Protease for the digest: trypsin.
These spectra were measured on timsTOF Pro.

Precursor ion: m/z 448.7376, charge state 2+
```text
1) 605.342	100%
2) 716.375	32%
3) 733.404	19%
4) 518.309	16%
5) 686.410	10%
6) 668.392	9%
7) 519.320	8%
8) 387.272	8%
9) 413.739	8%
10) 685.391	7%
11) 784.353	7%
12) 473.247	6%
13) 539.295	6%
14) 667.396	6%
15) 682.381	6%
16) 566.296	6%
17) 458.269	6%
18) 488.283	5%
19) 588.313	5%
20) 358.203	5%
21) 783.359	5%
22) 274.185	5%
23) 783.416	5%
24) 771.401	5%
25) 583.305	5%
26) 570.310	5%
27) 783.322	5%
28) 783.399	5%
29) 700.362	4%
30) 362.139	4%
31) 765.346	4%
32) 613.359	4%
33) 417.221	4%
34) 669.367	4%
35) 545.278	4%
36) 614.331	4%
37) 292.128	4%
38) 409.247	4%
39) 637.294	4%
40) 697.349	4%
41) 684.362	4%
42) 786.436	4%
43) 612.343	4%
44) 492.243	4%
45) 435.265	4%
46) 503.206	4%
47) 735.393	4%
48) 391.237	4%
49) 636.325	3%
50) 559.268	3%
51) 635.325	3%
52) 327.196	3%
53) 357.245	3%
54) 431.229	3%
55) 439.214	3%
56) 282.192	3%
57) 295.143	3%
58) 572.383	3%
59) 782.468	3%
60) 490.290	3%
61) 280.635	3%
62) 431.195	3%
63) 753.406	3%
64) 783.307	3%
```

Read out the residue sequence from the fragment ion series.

Precursor at m/z 448.7376 and 2+, hence neutral mass 895.461 Da.

The y-ion series, read from the C-terminus, with a start of 19.018 (water plus a proton):
y2 274.185: +255.167 = a gap, perhaps R + V
y3 387.272: +113.087 = L/I
y4 518.309: +131.037 = M
y5 605.342: +87.033 = S
y6 733.404: +128.062 = Q
From the last y ion up to MH+: 163.06 = Y

From these steps alone: YQSML{255.167}. Each L may be isoleucine.

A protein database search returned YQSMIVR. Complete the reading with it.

The gap of 255.167 is VR, calculated 255.170.
Total: 895.459 Da calculated, 895.461 Da from the precursor.

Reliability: 99%
Annotation: 274.185 [y2], 292.128 [b2], 358.203 [y6-H2O++], 362.139 [b3-NH3], 387.272 [y3], 431.229 [internal SMIV], 518.309 [y4], 588.313 [y5-NH3], 605.342 [y5], 716.375 [y6-NH3], 733.404 [y6]